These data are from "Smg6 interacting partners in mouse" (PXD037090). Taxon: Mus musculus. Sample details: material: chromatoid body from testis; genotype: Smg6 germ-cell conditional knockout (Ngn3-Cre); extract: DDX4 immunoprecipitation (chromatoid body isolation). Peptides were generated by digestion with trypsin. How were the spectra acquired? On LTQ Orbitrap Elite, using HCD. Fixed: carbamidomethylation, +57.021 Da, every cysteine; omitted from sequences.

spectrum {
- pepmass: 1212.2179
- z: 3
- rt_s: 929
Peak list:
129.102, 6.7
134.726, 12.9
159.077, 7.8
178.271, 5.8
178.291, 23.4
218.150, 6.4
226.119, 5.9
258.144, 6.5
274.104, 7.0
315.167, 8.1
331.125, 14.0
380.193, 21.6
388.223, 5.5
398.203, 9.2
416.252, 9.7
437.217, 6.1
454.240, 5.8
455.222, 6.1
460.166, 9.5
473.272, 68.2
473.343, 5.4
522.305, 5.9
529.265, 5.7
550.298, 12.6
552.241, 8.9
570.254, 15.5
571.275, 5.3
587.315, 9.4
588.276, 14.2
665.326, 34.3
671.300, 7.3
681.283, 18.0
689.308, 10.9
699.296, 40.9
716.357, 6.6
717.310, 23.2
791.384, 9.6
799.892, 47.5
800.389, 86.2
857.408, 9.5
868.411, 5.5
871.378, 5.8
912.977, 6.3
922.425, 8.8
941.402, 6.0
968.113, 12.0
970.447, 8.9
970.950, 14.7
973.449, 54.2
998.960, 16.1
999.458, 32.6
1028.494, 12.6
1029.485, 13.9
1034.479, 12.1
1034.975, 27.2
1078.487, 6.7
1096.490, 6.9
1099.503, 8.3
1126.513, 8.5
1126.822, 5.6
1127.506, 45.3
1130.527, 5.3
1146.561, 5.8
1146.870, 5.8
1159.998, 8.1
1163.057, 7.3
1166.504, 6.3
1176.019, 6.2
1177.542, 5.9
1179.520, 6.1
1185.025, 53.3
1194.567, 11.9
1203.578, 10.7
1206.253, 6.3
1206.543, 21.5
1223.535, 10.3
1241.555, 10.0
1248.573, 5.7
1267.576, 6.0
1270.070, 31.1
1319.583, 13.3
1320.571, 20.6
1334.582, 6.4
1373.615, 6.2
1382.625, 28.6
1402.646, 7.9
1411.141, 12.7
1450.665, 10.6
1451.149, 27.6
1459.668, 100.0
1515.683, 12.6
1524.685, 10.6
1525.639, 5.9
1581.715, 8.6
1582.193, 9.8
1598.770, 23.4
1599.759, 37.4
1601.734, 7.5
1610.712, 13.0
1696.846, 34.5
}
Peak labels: {"129.102": "y1-H2O", "159.077": "int. GT", "218.150": "y2", "226.119": "int. PQ", "258.144": "b3", "274.104": "int. TGD", "315.167": "b4", "331.125": "int. GTGD", "380.193": "int. PGPQ", "398.203": "b5-H2O", "416.252": "y4", "437.217": "int. PGPQG", "455.222": "b6-H2O", "460.166": "int. SQ(deam)EN", "473.272": "y5", "550.298": "int. PGPQGL", "570.254": "b7-H2O", "587.315": "y6", "689.308": "a8", "699.296": "b8-H2O", "716.357": "y7", "717.310": "b8", "791.384": "y15-H2O 2+", "800.389": "y15 2+", "871.378": "b10", "922.425": "y17 2+", "970.950": "y18 2+", "999.458": "y19 2+", "1029.485": "y10", "1034.975": "y20 2+", "1078.487": "b12-H2O", "1096.490": "b12", "1099.503": "y21 2+", "1130.527": "y11", "1176.019": "y23-H2O 2+", "1179.520": "b25-H2O 2+", "1185.025": "y23 2+", "1206.543": "precursor-NH3 3+", "1241.555": "y24 2+", "1248.573": "b14-H2O", "1270.070": "y25 2+", "1373.615": "y27-H2O 2+", "1382.625": "y27 2+", "1402.646": "y28-NH3 2+", "1411.141": "y28 2+", "1450.665": "y29-H2O 2+", "1451.149": "b30-H2O 2+", "1459.668": "y29 2+", "1515.683": "b31-H2O 2+", "1524.685": "b31 2+", "1581.715": "b32 2+", "1599.759": "y15", "1601.734": "y32-NH3 2+"}
Ranked matches: {"SGIGTGDEPGPQGLNGEAGPEDPSRETPSQ(deam)ENGPTAK": "uncertain", "SGIGTGDEPGPQGLN(deam)GEAGPEDPSRETPSQENGPTAK": "uncertain"}
Protein match: Protein phosphatase 1G (Ppm1g, Q61074)